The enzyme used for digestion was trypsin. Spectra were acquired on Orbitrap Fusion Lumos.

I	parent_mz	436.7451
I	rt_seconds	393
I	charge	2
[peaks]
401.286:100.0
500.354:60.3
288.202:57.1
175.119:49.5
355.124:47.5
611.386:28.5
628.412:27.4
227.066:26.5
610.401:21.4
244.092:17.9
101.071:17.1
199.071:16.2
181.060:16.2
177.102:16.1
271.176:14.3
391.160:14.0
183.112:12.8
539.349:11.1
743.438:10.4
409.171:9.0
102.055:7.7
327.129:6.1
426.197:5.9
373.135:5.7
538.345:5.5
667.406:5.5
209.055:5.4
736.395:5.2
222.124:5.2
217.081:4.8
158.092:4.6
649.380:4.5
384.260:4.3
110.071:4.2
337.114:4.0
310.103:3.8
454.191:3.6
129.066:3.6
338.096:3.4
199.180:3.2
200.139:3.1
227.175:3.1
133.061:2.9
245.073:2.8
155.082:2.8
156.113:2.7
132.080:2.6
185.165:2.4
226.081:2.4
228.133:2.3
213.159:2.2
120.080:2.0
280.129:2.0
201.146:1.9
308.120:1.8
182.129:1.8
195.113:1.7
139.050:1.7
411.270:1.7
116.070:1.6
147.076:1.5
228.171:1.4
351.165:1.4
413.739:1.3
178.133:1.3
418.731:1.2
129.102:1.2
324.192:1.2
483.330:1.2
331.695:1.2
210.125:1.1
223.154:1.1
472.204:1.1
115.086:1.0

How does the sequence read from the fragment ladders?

The precursor is at m/z 436.7451, its charge is 2+, and its neutral mass is 871.476 Da.

Reading from the C-terminal end, the y series starts at water plus a proton (19.018):
y1 175.119: +156.101 = R
y2 288.202: +113.083 = L/I
y3 401.286: +113.084 = L/I
y4 500.354: +99.068 = V
y5 628.412: +128.058 = Q
y6 743.438: +115.026 = D
Beyond the last y ion, up to the whole peptide (MH+): 129.04 = E

b ladder as read from the N-terminus, with a proton (1.007) as the base:
b2 245.073: +244.066 = a gap, perhaps D + E
b3 373.135: +128.062 = Q
b4 472.204: +99.069 = V
Going from the last b ion to the whole peptide (MH+ minus water): 382.27 = residues left unassigned

The matching peptide is EDQVILR; 871.476 Da is its calculated mass. Caveat: nothing in these steps tells L from I.

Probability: 99%
Interpreted peaks:
- y1 +R, 175.119
- y2 +L, 288.202
- y3 +I, 401.286
- y4 +V, 500.354
- y5 +Q, 628.412
- y6 +D, 743.438
- b2 +ED, 245.073
- b3 +Q, 373.135
- b4 +V, 472.204
- y1-NH3, 158.092
- y2-NH3, 271.176
- y3-NH3, 384.260
- y4-NH3, 483.330
- y5-NH3, 611.386
- b2-H2O, 227.066
- b3-H2O, 355.124
- b4-H2O, 454.191
- a1, 102.055
- a2, 217.081
- int VI-CO, 185.165
- int IL-CO, 199.180
- int QV-CO, 200.139
- int VI, 213.159
- int IL, 227.175
- int QV, 228.133
- int DQ, 244.092
- imm(Q), 101.071